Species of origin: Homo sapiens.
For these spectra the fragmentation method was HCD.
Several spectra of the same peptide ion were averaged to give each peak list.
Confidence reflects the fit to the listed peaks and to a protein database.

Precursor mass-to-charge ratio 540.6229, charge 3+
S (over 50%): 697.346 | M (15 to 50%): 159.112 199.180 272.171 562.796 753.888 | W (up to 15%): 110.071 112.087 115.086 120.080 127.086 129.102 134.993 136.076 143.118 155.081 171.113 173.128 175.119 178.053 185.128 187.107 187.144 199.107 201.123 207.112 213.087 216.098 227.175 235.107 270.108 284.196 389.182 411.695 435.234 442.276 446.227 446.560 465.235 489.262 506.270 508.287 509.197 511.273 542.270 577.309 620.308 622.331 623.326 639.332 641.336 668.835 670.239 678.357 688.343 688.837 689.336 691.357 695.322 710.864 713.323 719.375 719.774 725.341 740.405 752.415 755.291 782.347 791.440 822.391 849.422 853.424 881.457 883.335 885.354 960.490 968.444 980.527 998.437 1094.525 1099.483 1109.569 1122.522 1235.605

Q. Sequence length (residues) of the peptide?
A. Its length is 14 residues.

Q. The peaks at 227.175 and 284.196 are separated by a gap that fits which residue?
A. The difference is 57.021, which corresponds to glycine (G), residue mass 57.021.

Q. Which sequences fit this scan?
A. ILGPDFGYVTREPR
Assignment confidence: 99%

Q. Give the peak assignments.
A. 175.119 y1; 272.171 y2; 489.262 y8^2; 562.796 y9^2; 620.308 y10^2; 668.835 y11^2; 446.227 y11^3; 697.346 y12^2; 465.235 y12^3; 753.888 y13^2; 227.175 b2; 284.196 b3; 641.336 y5-NH3; 740.405 y6-NH3; 960.490 y8-NH3; 688.343 y12-H2O^2; 688.837 y12-NH3^2; 199.180 a2; 127.086 internal GP-CO; 143.118 internal LG-CO; 155.081 internal GP; 171.113 internal LG; 173.128 internal VT-CO; 201.123 internal VT; 213.087 internal PD; 270.108 internal GPD; 112.087 immonium R-NH3; 120.080 immonium F; 136.076 immonium Y; 446.560 y11^3 M+1; 689.336 y12-NH3^2 M+1